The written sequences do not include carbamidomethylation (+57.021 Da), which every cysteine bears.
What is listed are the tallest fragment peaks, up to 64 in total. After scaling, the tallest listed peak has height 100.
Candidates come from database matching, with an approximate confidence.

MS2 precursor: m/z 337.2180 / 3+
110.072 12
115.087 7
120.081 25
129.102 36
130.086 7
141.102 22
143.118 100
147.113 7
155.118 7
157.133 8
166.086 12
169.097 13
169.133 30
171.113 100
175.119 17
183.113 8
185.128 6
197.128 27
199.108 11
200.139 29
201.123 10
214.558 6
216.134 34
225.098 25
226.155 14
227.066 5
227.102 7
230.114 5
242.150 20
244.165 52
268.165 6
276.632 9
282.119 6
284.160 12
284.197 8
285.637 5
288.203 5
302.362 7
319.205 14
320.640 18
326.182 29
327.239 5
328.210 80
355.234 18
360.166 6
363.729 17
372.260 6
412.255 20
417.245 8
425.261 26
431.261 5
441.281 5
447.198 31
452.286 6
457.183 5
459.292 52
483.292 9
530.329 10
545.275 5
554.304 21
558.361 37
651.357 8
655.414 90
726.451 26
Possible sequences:
1) IGIAPVSKPK (0.99)
Chemical formula: C47H84N12O12
Mass error: -1.0 ppm
Bond coverage: 8 of 9
Specificity: one end was not made by the enzyme
Residues whose order the peaks leave open: I1-G2
Interpreted peaks:
129.10 → y1-H2O
130.09 → y1-NH3
141.10 → AP-CO internal
143.12 → a2
147.11 → y1
157.13 → IA-CO internal
169.10 → AP internal
169.13 → PV-CO internal
171.11 → b2
185.13 → IA internal
197.13 → PV internal
216.13 → SK internal
226.16 → y2-H2O
242.15 → GIA internal
244.17 → y2
268.17 → APV internal
284.16 → PVS internal
284.20 → b3
319.21 → y6-H2O^2
327.24 → a4
328.21 → y6^2
355.23 → b4
363.73 → y7^2
372.26 → y3
412.26 → PVSK internal
441.28 → y4-H2O
452.29 → b5
459.29 → y4
558.36 → y5
655.41 → y6
726.45 → y7

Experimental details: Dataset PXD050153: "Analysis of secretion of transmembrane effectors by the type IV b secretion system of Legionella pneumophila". The material is from Legionella pneumophila. Enzymatic digestion was performed using trypsin. These are HCD spectra acquired on Q Exactive.